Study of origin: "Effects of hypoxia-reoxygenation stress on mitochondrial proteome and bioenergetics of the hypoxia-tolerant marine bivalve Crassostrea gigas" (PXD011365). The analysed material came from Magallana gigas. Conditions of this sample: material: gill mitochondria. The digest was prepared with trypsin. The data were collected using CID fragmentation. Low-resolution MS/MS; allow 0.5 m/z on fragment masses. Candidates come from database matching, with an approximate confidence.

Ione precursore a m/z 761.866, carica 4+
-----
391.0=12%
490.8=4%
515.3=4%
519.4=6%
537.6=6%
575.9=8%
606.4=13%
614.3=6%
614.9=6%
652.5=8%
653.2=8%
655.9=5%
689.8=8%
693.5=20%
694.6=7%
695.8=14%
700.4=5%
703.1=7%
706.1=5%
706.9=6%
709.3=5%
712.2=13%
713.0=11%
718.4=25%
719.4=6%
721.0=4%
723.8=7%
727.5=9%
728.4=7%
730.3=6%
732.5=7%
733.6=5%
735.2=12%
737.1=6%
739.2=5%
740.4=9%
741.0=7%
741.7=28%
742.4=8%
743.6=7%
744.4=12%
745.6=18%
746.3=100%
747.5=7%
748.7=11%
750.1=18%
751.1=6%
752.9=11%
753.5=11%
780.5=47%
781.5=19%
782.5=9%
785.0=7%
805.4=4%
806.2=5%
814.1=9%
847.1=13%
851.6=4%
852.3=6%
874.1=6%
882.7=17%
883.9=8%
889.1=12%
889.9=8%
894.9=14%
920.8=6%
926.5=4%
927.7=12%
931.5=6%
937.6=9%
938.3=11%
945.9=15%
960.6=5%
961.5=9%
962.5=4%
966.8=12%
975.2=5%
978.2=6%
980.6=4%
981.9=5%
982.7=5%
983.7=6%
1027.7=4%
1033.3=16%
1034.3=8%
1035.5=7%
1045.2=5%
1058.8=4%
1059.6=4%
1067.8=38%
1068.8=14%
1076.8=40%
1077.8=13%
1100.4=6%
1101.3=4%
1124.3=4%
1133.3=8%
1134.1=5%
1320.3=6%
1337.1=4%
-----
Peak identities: 391.0: y7(2+), 519.4: y4, 606.4: y5, 693.5: y6, 694.6: y6 isotope, 695.8: y18(3+), 700.4: b6-18, 718.4: b6 or b12(2+), 741.7: y13(2+), 780.5: y7, 781.5: y7 isotope, 814.1: b21(3+) or y21(3+), 882.7: b15(2+), 894.9: y23(3+), 937.6: y24(3+), 961.5: b8, 978.2: y17(2+), 980.6: y9, 1033.3: b17(2+), 1067.8: b18-18(2+), 1076.8: b18(2+), 1133.3: b19(2+), 1337.1: b23(2+)
Ranked matches: {"M[+15.9949]SEQLLKDEDDDKSIWDSISSSFKPK": "confident, 99%"}
Formula: C131H206N32O49S | Calculated mass: 3043.4332 Da | Matched intensity: 36% | Cleavages seen: 13 of 25 | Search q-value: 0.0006 | Observed mass: 3043.435 Da